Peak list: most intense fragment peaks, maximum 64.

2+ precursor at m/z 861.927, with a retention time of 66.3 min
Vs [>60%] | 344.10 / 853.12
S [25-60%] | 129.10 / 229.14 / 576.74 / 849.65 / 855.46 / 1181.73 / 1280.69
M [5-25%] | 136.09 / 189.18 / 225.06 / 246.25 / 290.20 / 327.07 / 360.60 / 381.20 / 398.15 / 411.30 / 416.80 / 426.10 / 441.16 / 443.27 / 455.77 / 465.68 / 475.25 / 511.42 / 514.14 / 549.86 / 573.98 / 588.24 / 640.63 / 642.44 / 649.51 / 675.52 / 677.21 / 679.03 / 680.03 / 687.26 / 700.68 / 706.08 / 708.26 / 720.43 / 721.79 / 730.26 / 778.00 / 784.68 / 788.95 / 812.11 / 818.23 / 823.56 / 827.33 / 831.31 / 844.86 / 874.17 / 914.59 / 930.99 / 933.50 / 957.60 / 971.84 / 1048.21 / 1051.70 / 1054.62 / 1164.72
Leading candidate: NNDVVFTWNGTTAGVK
Reliability: 99%
Mods: none | Molecular formula: C76H115N21O25 | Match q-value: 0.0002 | Neutral mass: 1721.839 Da | Order not shown by the fragments: F6-T7, W8-T11, T12-G14, V15-K16
Peak assignments: {"y1-H2O": 129.10, "b2": 229.14, "y2": 246.25, "b3-NH3": 327.07, "b3": 344.10, "b4-NH3": 426.10, "b4": 443.27, "y5": 475.25, "p-H2O(2+)": 853.12, "y9": 933.50, "y11": 1181.73, "y12": 1280.69}

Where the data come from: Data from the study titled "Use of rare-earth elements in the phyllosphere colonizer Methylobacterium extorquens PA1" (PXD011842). The sample was taken from Methylorubrum extorquens PA1. Conditions of this sample: strain: PA1; material: bacterial cells; setting: in planta (Arabidopsis thaliana phyllosphere). Protease used: trypsin. MS/MS on Orbitrap Fusion, fragmentation by HCD. Fragment tolerance: 0.5 m/z.